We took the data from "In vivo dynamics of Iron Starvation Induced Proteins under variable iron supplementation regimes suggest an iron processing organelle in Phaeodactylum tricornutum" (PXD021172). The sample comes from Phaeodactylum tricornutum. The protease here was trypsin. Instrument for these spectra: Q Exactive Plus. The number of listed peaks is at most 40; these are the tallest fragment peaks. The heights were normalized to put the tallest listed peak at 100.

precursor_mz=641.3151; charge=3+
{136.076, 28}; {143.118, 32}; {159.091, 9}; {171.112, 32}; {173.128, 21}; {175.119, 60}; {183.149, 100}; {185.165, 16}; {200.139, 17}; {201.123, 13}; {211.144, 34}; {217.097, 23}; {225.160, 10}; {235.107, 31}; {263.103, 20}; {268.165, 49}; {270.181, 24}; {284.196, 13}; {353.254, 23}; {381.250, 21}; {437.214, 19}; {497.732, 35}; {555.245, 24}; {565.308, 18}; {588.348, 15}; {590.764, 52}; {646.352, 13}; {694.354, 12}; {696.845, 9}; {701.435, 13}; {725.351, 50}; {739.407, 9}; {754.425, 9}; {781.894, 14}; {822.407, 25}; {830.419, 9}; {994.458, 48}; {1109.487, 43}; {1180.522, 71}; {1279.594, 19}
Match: FDPLGLVADGDQEKFDR 99%
Formula: C85H128N22O29
Mass error: +0.9 ppm
Bonds covered: 13 of 16
Peptide ends: one end was not made by the enzyme
Peak labels:
- LG-CO internal, 143.118
- LG internal, 171.112
- y1, 175.119
- PL-CO internal, 183.149
- PL internal, 211.144
- a2, 235.107
- b2, 263.103
- PLG internal, 268.165
- GLV internal, 270.181
- LGL internal, 284.196
- PLGL internal, 381.250
- y3, 437.214
- y8++, 497.732
- y9++, 555.245
- y4, 565.308
- y10++, 590.764
- y5, 694.354
- y12++, 696.845
- y13++, 725.351
- y14++, 781.894
- y6, 822.407
- y15++, 830.419
- y8, 994.458
- y9, 1109.487
- y10, 1180.522
- y11, 1279.594